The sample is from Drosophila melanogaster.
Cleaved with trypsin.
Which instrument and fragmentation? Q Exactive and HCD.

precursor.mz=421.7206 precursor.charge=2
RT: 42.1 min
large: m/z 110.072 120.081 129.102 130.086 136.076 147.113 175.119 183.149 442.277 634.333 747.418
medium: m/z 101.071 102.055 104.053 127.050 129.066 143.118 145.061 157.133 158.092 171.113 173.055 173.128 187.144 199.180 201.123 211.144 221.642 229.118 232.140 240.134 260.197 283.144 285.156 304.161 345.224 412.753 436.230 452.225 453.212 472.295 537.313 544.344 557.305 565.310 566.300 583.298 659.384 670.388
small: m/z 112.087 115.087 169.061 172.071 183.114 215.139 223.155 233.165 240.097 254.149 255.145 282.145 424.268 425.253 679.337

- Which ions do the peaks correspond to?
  {"175.119": "y1+ +R", "232.140": "y2+ +G", "345.224": "y3+ +L", "442.277": "y4+ +P", "221.642": "y4++", "557.305": "y5+ +D", "670.388": "y6+ +L", "173.055": "b2+ +GD", "158.092": "y1-NH3+", "424.268": "y4-H2O+", "425.253": "y4-NH3+", "145.061": "a2+", "112.087": "Imm-R-NH3"}

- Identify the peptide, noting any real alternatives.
  #1 GDLDPLGR - almost certain, 99%

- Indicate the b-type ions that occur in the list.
  b2.

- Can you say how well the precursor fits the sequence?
  We calculate m/z 421.7220, so the error is -3.2 ppm.

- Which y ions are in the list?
  y1, y2, y3, y4, y5 and y6.

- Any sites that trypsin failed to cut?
  Zero missed sites.